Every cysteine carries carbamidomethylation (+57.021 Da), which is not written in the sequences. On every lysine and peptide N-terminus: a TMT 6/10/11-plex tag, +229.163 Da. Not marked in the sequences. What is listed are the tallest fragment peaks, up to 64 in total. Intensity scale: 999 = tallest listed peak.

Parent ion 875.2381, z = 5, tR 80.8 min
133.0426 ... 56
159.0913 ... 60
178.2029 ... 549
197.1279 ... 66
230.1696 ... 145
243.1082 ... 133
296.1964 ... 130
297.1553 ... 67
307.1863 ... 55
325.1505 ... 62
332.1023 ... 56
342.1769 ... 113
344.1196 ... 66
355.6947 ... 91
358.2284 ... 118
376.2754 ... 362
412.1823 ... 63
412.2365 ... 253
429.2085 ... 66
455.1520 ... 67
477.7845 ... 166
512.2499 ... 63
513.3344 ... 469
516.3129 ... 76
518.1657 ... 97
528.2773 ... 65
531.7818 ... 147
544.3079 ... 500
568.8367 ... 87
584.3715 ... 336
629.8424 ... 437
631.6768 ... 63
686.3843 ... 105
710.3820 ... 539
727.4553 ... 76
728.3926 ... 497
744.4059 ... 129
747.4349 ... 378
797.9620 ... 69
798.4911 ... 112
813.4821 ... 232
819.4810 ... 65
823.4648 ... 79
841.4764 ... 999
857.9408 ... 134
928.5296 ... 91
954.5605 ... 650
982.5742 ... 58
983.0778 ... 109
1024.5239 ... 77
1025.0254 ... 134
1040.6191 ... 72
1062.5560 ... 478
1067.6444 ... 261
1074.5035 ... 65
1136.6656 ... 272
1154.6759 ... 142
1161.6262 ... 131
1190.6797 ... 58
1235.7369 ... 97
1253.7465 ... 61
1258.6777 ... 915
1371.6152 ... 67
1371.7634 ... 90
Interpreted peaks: y1 +K 376.2754 | y2 +H 513.3344 | y3 +A 584.3715 | y4 +Y 747.4349 | y6 +WE 1062.5560 | y6^2 531.7818 | y7 +V 1161.6262 | y8 +P 1258.6777 | y8^2 629.8424 | y9 +L 1371.7634 | y9^2 686.3843 | y13^2 857.9408 | y17^2 1074.5035 | b2 +GA 358.2284 | b3 +W 544.3079 | b5 +PS 728.3926 | b6 +I 841.4764 | b7 +L 954.5605 | b8 +L 1067.6444 | b9 +S 1154.6759 | b10 +V 1253.7465 | b5-H2O 710.3820 | b6-H2O 823.4648 | b9-H2O 1136.6656 | b10-H2O 1235.7369 | a3 516.3129 | a6 813.4821 | int PV 197.1279 | int QN 243.1082 | int CGN 332.1023 | int VQN 342.1769 | int GGND 344.1196 | int SVQN 429.2085 | int PVWE 512.2499 | C(cam) immonium 133.0426 | W immonium 159.0913 | intact tag 230.1696
First choice: GAWPSILLSVQNVIDCGNAGSCEGGNDLPVWEYAHK (high)
Modified residues: only the fixed ones; Chemical formula: C187[13C]8H297N49[15N]2O59S2; Precursor mass error: +1.9 ppm; Bonds covered: 18 of 35; Observed mass: 4371.154 Da; Residues whose order the peaks leave open: G1-A2, P4-S5, Q11-A19, G20-E23, G24-D27, W31-E32

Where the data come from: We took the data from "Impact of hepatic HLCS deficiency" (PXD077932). Species sampled: Mus musculus. Experimental condition: run type: fraction series; material: liver; genotype: Hlcs floxed; time: 24 h fasted; tmt mix: eGFP-injected control and iCre-injected Hlcs liver knockout; fraction: 12. Enzyme: trypsin. Fragment spectra were generated by HCD and measured on Orbitrap Fusion Lumos.